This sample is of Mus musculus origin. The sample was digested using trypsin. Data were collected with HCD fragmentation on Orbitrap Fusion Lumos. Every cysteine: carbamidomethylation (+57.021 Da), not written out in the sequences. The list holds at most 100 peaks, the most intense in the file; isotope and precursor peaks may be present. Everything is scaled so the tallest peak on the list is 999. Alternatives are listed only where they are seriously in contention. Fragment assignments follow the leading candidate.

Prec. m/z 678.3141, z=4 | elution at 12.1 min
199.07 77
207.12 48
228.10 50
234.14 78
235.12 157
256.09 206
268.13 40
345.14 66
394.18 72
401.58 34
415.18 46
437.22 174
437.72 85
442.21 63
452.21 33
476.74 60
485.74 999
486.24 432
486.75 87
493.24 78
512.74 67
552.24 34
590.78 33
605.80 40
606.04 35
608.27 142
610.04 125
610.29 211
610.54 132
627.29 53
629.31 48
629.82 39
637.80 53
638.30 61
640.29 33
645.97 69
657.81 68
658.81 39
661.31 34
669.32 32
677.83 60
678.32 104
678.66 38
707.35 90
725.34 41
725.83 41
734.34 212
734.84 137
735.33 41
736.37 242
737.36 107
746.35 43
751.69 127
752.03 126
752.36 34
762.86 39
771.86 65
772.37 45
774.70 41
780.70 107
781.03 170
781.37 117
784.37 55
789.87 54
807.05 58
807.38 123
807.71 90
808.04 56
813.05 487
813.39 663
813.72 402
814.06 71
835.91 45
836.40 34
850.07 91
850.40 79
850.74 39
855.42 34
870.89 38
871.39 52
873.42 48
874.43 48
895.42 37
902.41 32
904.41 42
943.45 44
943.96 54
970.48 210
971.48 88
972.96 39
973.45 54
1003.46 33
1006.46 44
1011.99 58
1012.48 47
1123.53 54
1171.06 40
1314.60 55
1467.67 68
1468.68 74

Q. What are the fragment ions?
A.
| m/z | ion |
|---|---|
| 234.14 | y2 |
| 394.18 | y3 |
| 493.24 | y4 |
| 608.27 | y5 |
| 736.37 | y6 |
| 873.42 | y7 |
| 437.22 | y7^2 |
| 970.48 | y8 |
| 485.74 | y8^2 |
| 1314.60 | y11 |
| 657.81 | y11^2 |
| 707.35 | y12^2 |
| 771.86 | y13^2 |
| 835.91 | y14^2 |
| 943.45 | y16^2 |
| 629.31 | y16^3 |
| 1011.99 | y17^2 |
| 751.69 | y19^3 |
| 780.70 | y20^3 |
| 813.05 | y21^3 |
| 610.04 | y21^4 |
| 870.89 | b16^2 |
| 855.42 | y7-H2O |
| 476.74 | y8-H2O^2 |
| 762.86 | y13-H2O^2 |
| 256.09 | b3-H2O |
| 678.32 | precursor^4 |
| 207.12 | int(PH-CO) |
| 235.12 | int(PH) |
| 345.14 | int(TQD) |
| 552.24 | int(PSTEH) |
| 437.72 | y7^2+i |
| 486.24 | y8^2+i |
| 486.75 | y8^2+2i |
| 610.29 | y21^4+i |
| 610.54 | y21^4+2i |
| 752.03 | y19^3+i |
| 752.36 | y19^3+2i |
| 772.37 | y13^2+i |
| 781.03 | y20^3+i |
| 781.37 | y20^3+2i |
| 813.39 | y21^3+i |
| 813.72 | y21^3+2i |
| 814.06 | y21^3+3i |
| 871.39 | b16^2+i |
| 874.43 | y7+i |
| 943.96 | y16^2+i |
| 971.48 | y8+i |

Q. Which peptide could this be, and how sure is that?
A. GSEPSTEHSQKEVTQDPHKDVCSK 99%